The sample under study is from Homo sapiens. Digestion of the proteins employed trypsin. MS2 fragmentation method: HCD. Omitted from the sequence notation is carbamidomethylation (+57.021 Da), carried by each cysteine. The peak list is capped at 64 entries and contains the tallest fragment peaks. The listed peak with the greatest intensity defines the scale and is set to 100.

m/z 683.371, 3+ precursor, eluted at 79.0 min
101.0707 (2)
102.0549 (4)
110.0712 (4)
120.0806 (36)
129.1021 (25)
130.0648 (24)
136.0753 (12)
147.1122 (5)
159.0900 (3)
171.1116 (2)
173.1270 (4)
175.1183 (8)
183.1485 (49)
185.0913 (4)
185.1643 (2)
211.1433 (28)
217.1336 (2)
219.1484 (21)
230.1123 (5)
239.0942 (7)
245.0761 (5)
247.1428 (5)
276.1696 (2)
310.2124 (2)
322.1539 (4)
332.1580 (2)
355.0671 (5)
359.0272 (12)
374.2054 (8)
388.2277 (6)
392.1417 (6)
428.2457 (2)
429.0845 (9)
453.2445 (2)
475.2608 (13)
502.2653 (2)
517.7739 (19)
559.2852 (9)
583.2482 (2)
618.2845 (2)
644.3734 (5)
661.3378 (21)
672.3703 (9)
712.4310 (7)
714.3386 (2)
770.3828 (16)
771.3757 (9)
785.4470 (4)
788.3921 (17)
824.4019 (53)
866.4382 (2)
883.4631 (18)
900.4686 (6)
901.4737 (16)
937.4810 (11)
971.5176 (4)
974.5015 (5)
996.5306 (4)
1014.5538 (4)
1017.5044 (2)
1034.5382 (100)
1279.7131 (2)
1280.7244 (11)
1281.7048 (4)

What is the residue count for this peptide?
It has 18 residues.

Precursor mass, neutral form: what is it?
2047.091 Da, found by subtracting 1.00728 from the m/z and multiplying the difference by 3.

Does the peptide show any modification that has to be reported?
None.

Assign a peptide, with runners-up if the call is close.
#1 QTPFSGLGLIPIYWSNVR - 0.99

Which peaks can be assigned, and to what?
{"1034.5382": "y8", "824.4019": "y6", "183.1485": "int. IP-CO", "120.0806": "immonium F", "211.1433": "int. IP", "661.3378": "y5", "517.7739": "y8²⁺", "883.4631": "b9-H2O", "788.3921": "b8", "901.4737": "b9", "770.3828": "b8-H2O", "475.2608": "y4", "136.0753": "immonium Y", "937.4810": "y7", "559.2852": "int. PFSGLG", "175.1183": "y1", "374.2054": "int. PIY", "388.2277": "y3", "230.1123": "b2", "1014.5538": "b10", "159.0900": "immonium W", "618.2845": "b6", "1017.5044": "y8-NH3", "714.3386": "b7-NH3", "101.0707": "a1", "171.1116": "int. GL", "332.1580": "int. PFS", "502.2653": "int. PFSGL"}

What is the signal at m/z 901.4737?
Peak m/z 901.4737 -> b9: the first 9 residues (QTPFSGLGL), charge 1+.